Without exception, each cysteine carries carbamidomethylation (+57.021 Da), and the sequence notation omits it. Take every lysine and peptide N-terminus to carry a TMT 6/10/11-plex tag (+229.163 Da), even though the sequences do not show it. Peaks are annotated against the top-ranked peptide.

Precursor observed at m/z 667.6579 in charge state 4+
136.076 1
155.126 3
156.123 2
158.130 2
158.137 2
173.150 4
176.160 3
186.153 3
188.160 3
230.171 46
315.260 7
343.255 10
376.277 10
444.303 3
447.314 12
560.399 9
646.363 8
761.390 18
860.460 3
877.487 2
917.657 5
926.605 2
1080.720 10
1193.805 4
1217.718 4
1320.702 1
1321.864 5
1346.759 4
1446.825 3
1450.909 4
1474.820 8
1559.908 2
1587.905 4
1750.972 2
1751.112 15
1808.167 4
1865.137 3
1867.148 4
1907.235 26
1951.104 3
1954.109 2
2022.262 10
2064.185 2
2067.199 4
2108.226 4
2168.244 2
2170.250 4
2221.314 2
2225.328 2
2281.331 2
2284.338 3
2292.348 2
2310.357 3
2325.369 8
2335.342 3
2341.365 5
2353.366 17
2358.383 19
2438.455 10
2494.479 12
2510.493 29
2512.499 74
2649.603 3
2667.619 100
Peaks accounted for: {"136.076": "immonium Y", "230.171": "tag ion", "315.260": "a1", "343.255": "b1", "376.277": "y1", "444.303": "b2", "447.314": "y2", "560.399": "y3", "646.363": "b4", "761.390": "b5", "860.460": "b6", "917.657": "y4", "1080.720": "y5", "1193.805": "y6", "1217.718": "b7", "1321.864": "y7", "1346.759": "b8", "1446.825": "a9", "1450.909": "y8", "1474.820": "b9", "1559.908": "a10", "1587.905": "b10", "1750.972": "b11", "1808.167": "y9", "1907.235": "y10", "2022.262": "y11", "2108.226": "b12", "2221.314": "b13", "2292.348": "b14", "2325.369": "y14", "2667.619": "prec"}
Leading candidate: LTSDDVKEQIYKLAK
Assignment confidence: 99%
Modifications: only the fixed ones; Molecular formula: C110[13C]16H211N23[15N]4O34; Monoisotopic mass: 2666.6030 Da; Precursor mass error: -0.2 ppm; Source protein: Small ribosomal subunit protein uS15 (RPS13, P62277); Taxon: Homo sapiens; Precursor neutral mass: 2666.602 Da; Residues the ladder does not order: S3-D4

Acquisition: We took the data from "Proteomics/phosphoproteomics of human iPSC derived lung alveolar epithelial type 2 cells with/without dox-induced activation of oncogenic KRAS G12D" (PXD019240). Origin (species): Homo sapiens. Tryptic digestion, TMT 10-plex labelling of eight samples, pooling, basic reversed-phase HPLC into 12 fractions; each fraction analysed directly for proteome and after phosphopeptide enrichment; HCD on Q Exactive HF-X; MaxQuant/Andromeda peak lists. Sample conditions: strain: iPSC line with NKX2-1 GFP and SFTPC tdTomato reporters; material: iPSC-derived alveolar epithelial type 2 cells; genotype: doxycycline-inducible KRAS G12D in AAVS1; extract: whole proteome; tmt mix: doxycycline vs vehicle. Proteins were digested with trypsin. The mass spectrometer was Q Exactive HF-X. Processing: isotope clusters collapsed and converted to charge 1; other peaks left as measured.